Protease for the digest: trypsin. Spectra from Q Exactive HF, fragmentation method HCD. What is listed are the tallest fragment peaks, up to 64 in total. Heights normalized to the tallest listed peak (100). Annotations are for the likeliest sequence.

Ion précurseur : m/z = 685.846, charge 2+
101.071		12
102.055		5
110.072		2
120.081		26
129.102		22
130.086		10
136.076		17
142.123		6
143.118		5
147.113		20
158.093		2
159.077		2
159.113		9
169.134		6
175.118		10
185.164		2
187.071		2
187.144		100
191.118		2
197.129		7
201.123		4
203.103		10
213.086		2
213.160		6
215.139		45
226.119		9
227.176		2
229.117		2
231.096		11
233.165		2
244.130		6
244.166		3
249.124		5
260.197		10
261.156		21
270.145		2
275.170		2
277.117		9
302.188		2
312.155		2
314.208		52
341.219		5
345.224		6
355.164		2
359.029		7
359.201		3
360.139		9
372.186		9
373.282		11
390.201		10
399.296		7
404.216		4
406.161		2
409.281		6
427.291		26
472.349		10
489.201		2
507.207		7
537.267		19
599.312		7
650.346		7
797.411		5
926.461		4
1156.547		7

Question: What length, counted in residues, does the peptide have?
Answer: The peptide has 11 residues.

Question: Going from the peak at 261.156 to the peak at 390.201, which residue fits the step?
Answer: The match is glutamate (E): gap 129.045, residue mass 129.043.

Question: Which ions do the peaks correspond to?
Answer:
| m/z | ion |
|---|---|
| 102.055 | imm(E) |
| 120.081 | imm(F) |
| 129.102 | y1-H2O |
| 130.086 | y1-NH3 |
| 147.113 | y1 |
| 187.144 | a2 |
| 197.129 | b2-H2O |
| 203.103 | internal TE-CO |
| 213.086 | internal TE-H2O |
| 215.139 | b2 |
| 231.096 | internal TE |
| 244.130 | y2-NH3 |
| 249.124 | internal EF-CO |
| 261.156 | y2 |
| 277.117 | internal EF |
| 360.139 | internal TEE |
| 372.186 | y3-H2O |
| 390.201 | y3 |
| 406.161 | internal EEF |
| 507.207 | internal TEEF |
| 537.267 | y4 |
| 650.346 | y5 |
| 797.411 | y6 |
| 926.461 | y7 |
| 1156.547 | y9 |

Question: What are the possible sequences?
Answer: TLTEEFIFENK (0.99)

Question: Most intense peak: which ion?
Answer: The ion a2 accounts for m/z 187.144: the first 2 residues (TL), charge 1+, minus CO.

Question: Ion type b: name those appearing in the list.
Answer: b2.

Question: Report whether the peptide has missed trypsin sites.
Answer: None were missed.